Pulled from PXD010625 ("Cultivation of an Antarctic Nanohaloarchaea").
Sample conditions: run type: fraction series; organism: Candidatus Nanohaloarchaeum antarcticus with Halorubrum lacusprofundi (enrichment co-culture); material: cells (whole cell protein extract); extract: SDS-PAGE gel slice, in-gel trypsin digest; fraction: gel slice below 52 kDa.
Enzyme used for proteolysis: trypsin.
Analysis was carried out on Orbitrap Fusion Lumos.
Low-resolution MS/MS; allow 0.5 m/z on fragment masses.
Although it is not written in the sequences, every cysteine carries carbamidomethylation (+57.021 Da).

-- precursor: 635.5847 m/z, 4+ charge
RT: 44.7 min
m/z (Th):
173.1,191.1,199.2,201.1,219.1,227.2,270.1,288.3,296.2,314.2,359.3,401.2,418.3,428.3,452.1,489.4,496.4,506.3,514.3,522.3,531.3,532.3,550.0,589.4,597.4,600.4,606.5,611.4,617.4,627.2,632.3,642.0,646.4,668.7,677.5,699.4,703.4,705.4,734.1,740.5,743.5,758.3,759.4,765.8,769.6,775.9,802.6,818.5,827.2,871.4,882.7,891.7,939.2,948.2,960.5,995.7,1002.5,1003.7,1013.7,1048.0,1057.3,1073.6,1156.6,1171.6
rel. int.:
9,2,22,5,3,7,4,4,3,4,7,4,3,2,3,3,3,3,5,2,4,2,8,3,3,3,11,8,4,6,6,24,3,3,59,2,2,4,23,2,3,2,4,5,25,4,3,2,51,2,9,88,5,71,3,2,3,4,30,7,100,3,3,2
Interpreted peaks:
359.3	y3
611.4	y5
606.5	y10^2
642.0	y11^2
677.5	y12^2
734.1	y13^2
769.6	y14^2
827.2	y15^2
891.7	y16^2
948.2	y17^2
1013.7	y18^2
1057.3	y19^2
227.2	b2
314.2	b3
514.3	b5
1002.5	b9
1073.6	b10
882.7	y16-H2O^2
296.2	b3-H2O
496.4	b5-H2O
740.5	b7-H2O
199.2	a2
Candidate peptides:
1. LISLSMLEDAIAALSERDHDLAR (prob. 0.99)
Modified residues: none; Precursor error: -0.6 ppm; Observed mass: 2538.310 Da; Stretches of unproven order: L14-D18, H19-D20, L21-R23